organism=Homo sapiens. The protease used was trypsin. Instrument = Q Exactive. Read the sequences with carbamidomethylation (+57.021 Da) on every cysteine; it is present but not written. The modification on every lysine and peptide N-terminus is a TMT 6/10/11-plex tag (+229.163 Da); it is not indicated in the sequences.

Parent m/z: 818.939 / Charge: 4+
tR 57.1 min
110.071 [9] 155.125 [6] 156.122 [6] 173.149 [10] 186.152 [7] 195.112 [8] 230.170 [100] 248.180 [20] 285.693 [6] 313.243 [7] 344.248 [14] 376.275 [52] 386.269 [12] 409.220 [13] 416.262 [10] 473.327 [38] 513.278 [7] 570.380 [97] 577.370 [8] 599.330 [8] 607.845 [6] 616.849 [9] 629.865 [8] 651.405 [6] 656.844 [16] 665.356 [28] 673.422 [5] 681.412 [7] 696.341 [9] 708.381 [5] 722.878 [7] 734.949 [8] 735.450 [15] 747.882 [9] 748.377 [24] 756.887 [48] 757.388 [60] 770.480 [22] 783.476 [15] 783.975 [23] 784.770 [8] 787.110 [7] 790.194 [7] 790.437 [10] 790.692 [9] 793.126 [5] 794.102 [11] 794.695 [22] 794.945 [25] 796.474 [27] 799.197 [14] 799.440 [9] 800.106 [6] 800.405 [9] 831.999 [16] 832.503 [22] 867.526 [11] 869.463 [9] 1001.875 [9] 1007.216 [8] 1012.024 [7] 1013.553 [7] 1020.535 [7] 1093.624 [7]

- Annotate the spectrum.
  m/z 376.275: y1 +K
m/z 473.327: y2 +P
m/z 570.380: y3 +P
m/z 285.693: y3(2+)
m/z 796.474: y5 +PE
m/z 577.370: y6(2+) +K
m/z 734.949: y9(2+) +PAF
m/z 783.476: y10(2+) +P
m/z 831.999: y11(2+) +P
m/z 386.269: b1 +R
m/z 409.220: b6(2+)
m/z 607.845: b9(2+) +QLR
m/z 665.356: b10(2+) +D
m/z 681.412: y4-18
m/z 800.405: b6-17
m/z 599.330: b9-17(2+)
m/z 656.844: b10-17(2+)
m/z 756.887: b12-98(2+)
m/z 195.112: int PP
m/z 513.278: int DQLR
m/z 673.422: int PAFK
m/z 867.526: int PPPAFK
m/z 230.170: tag ion
m/z 757.388: b12-98(2+) 13C
m/z 783.975: y10(2+) 13C
m/z 832.503: y11(2+) 13C

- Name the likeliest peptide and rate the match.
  {"RAASSDQLRDNS[Phospho]PPPAFKPEPPK": 0.99}

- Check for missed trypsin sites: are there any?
  2 (after R1 and R9).

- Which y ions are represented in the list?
  y1, y2, y3, y5, y6, y9, y10 and y11.

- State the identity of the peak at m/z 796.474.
  m/z 796.474 corresponds to y5, i.e. the last 5 residues (PEPPK), charge 1+.